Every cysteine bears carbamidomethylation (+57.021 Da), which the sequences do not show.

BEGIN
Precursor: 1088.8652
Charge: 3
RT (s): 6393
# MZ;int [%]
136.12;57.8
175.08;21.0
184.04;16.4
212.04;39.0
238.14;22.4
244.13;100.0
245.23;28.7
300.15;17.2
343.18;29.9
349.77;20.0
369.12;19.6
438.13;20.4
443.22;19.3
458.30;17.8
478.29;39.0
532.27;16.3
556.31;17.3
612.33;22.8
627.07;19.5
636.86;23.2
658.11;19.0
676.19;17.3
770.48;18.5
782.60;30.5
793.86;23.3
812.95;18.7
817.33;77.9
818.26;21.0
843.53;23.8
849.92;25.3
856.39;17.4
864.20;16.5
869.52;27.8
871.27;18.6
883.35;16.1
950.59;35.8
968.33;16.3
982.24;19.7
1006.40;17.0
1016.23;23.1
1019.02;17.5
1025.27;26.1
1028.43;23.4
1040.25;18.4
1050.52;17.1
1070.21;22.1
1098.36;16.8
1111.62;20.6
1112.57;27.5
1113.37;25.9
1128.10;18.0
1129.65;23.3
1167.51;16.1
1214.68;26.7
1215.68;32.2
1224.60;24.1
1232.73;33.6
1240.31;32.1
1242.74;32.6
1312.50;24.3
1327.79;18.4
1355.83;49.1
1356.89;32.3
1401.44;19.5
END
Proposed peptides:
- LNLHPTPTPGTIIPNPDSSPSSGS[Phospho]PTSSAAQR (prob. 65%)
- LNLHPTPTPGTIIPNPDSSPSS[Phospho]GSPTSSAAQR (prob. 10%)
- LNLHPTPTPGTIIPNPDSS[Phospho]PSSGSPTSSAAQR (prob. 10%)
- LNLHPTPTPGTIIPNPDSSPS[Phospho]SGSPTSSAAQR (prob. 5%)
Annotated peaks under the best match: y1 = 175.08 | b4 = 478.29 | y5 = 532.27 | y8 = 817.33 | y8 M+1 = 818.26 | y17++ = 849.92 | b8-H2O = 856.39 | b10 = 1028.43 | y22-H3PO4++ = 1070.21 | b11-H2O = 1111.62 | b22++ or b11-NH3 = 1112.57 | b11 = 1129.65 | y13-H3PO4 or a12 = 1214.68 | y12 = 1215.68 | b12 = 1242.74 | y13 = 1312.50 | a13 = 1327.79 | b13 = 1355.83 | b13 M+1 = 1356.89

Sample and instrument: The analysed material came from Saccharomyces cerevisiae. Cleavage enzyme: trypsin. Mass spectrometer: Orbitrap Fusion Lumos. Fragment m/z values are accurate only to about 0.5.